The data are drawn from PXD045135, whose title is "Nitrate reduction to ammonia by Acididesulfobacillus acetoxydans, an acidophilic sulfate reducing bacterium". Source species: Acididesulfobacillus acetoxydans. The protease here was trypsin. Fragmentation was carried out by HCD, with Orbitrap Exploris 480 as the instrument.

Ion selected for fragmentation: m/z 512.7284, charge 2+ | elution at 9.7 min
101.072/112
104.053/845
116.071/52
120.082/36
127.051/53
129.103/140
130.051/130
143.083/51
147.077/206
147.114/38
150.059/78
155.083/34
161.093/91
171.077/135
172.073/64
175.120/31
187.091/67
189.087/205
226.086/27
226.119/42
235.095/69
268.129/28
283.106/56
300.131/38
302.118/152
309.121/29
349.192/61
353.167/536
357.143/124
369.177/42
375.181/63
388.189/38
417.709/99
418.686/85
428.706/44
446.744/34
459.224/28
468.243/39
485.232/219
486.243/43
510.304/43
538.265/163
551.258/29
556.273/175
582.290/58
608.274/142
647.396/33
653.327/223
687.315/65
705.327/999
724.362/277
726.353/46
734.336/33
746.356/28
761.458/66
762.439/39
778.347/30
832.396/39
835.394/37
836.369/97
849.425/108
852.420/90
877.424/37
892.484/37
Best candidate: STMPGSDKAM, confident, 99%
Theoretical neutral mass: 1023.4365 Da | Precursor mass error: +5.6 ppm | Share of listed intensity explained: 53% | Bond coverage: 5 of 9 | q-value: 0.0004
Annotated peaks: 150.059 y1, 349.192 y3, 608.274 y6, 705.327 y7, 353.167 y7^2, 836.369 y8, 418.686 y8^2, 189.087 b2, 687.315 y7-18, 171.077 b2-18, 302.118 b3-18, 161.093 a2, 155.083 int(PG), 357.143 int(PGSD), 556.273 int(PGSDKA), 104.053 imm M